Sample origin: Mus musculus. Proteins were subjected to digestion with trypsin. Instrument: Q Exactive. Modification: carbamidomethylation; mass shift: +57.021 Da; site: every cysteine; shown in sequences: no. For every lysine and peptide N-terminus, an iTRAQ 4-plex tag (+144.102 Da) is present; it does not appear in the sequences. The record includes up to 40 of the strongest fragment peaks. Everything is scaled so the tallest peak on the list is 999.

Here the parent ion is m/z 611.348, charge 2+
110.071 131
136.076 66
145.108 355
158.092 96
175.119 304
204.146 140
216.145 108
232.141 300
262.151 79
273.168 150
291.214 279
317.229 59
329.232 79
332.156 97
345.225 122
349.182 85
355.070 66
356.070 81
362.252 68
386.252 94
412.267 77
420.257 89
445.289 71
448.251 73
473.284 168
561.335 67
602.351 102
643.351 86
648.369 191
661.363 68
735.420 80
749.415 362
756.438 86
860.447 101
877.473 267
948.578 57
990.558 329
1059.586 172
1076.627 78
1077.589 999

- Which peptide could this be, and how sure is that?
  - SLQTSLVSSR	99%

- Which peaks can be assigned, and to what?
  - 175.119: y(1)+
- 262.151: y(2)+
- 349.182: y(3)+
- 448.251: y(4)+
- 561.335: y(5)+
- 648.369: y(6)+
- 749.415: y(7)+
- 877.473: y(8)+
- 990.558: y(9)+
- 232.141: b(1)+
- 345.225: b(2)+
- 473.284: b(3)+
- 661.363: b(5)+
- 158.092: y(1)-NH3+
- 332.156: y(3)-NH3+
- 860.447: y(8)-NH3+
- 643.351: b(5)-H2O+
- 756.438: b(6)-H2O+
- 204.146: a(1)+
- 317.229: a(2)+
- 445.289: a(3)+
- 145.108: whole tag

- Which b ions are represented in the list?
  b1, b2, b3 and b5.